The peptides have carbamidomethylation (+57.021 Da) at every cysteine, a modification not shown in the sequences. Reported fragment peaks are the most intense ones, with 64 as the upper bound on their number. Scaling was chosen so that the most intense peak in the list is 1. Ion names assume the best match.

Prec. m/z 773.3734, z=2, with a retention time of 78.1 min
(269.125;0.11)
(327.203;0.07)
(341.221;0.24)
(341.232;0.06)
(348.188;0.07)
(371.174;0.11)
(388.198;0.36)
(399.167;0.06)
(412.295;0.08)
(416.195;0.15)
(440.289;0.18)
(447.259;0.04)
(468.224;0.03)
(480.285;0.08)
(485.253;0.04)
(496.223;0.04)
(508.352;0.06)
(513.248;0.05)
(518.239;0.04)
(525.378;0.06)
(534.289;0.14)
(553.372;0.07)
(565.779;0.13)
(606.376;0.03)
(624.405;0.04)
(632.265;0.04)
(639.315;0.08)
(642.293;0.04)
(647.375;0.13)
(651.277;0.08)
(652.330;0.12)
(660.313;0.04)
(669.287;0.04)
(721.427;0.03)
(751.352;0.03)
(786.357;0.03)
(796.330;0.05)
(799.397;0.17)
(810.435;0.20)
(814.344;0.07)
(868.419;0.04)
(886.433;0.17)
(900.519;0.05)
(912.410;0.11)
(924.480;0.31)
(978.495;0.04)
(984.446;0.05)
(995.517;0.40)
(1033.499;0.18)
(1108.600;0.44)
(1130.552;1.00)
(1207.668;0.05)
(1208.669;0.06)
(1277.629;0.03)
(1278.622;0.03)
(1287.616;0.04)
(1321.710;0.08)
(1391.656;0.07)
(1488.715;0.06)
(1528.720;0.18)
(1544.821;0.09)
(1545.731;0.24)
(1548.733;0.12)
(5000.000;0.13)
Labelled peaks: [(269.125, "b3"), (388.198, "a4"), (399.167, "b4-NH3"), (416.195, "b4"), (480.285, "y4"), (485.253, "a5"), (496.223, "b5-NH3"), (513.248, "b5"), (565.779, "y10^2"), (639.315, "y11^2"), (651.277, "internal-PFSFGD"), (652.330, "y6"), (660.313, "b6"), (799.397, "y7"), (868.419, "y8-H2O"), (886.433, "y8"), (1033.499, "y9"), (1130.552, "y10"), (1277.629, "y11"), (1278.622, "y11 iso1"), (1391.656, "y12"), (1488.715, "y13"), (1545.731, "parent")]
Assignment: GPNFPFSFGDYVAK - 0.99
Modified residues: none
Precursor mass error: +1.5 ppm
Matched intensity: 45%
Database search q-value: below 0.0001
Measured neutral mass: 1544.732 Da
Order taken from the database: G9-D10, Y11-K14

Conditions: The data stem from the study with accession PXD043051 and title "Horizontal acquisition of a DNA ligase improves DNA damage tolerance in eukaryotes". This sample is of Adineta vaga origin. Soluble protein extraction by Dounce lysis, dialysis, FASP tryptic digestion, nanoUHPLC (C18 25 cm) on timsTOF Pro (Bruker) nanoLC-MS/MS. Sample details: material: whole animal soluble protein extract. Protease: trypsin. The experiment used timsTOF Pro as its mass spectrometer.